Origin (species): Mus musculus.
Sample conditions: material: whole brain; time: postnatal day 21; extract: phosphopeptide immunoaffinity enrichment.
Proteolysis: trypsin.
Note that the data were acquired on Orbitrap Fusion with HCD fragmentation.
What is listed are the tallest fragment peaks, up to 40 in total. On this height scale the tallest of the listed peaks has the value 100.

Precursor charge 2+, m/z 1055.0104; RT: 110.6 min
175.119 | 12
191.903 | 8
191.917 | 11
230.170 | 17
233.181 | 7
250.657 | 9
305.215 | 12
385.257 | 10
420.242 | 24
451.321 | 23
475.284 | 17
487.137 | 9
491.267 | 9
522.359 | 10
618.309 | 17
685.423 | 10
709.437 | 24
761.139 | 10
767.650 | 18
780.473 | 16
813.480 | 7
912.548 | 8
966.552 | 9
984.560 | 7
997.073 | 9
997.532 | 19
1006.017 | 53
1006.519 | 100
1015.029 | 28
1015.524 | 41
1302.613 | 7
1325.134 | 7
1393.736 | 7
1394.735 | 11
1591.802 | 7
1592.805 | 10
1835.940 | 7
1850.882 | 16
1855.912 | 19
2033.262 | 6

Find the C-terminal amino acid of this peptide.
Arginine (R)

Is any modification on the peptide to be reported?
Yes. Modification(s): a TMTpro tag on the N-terminus and phosphorylation on S3.

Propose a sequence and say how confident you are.
  [TMTpro]-DES[Phospho]ANNQWAPLNPIR	99%

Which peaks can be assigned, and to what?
{"175.119": "y1", "385.257": "y3", "709.437": "y6", "780.473": "y7", "966.552": "y8", "1393.736": "y12", "420.242": "b1", "1591.802": "y14-H3PO4", "618.309": "b3-H3PO4", "1302.613": "b9-H3PO4", "1006.017": "parent-H3PO4++", "305.215": "intact tag", "1006.519": "parent-H3PO4++ M+1", "1394.735": "y12 M+1", "1592.805": "y14-H3PO4 M+1"}